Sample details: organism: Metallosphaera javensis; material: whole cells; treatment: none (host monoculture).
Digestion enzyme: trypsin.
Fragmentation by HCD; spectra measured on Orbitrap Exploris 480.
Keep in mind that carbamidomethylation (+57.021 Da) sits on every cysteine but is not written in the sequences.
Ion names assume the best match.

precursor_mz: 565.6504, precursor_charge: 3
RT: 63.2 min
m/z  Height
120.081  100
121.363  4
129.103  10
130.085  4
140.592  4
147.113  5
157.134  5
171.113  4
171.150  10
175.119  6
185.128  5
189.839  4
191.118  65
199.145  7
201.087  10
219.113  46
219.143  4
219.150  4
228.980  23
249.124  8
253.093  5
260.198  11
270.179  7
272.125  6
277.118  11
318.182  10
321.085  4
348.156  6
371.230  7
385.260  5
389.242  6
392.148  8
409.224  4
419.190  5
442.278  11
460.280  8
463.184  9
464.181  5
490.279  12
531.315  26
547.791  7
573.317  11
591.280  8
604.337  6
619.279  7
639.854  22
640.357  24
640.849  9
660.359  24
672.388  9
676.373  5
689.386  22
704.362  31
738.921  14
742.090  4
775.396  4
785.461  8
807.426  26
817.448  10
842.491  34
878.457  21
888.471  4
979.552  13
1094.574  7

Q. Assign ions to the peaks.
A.
* 175.119 = y1 +R
* 385.260 = y3 +PL
* 442.278 = y4 +G
* 573.317 = y5 +M
* 672.388 = y6 +V
* 785.461 = y7 +L
* 842.491 = y8 +G
* 979.552 = y9 +H
* 490.279 = y9++
* 1094.574 = y10 +D
* 547.791 = y10++
* 604.337 = y11++ +L
* 639.854 = y12++ +A
* 689.386 = y13++ +V
* 738.921 = y14++ +V
* 219.113 = b2 +AF
* 318.182 = b3 +V
* 191.118 = a2
* 157.134 = internal-AL-CO
* 171.113 = internal-VA
* 171.150 = internal-VV-CO
* 185.128 = internal-AL
* 199.145 = internal-VV
* 253.093 = internal-DH
* 270.179 = internal-VVA
* 120.081 = F immonium
* 640.357 = y12++ 13C

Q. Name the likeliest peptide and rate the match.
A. AFVVALDHGLVMGPLR
How sure: 0.99
Probably co-isolated: LKDFEAIAFEAAELK/3 at m/z 565.64, with y1 147.113, y2 260.198, y3 389.242, y4 460.280, y5 531.315, y6 660.359, b6 704.362, y7 807.426, b7 817.448, y8 878.457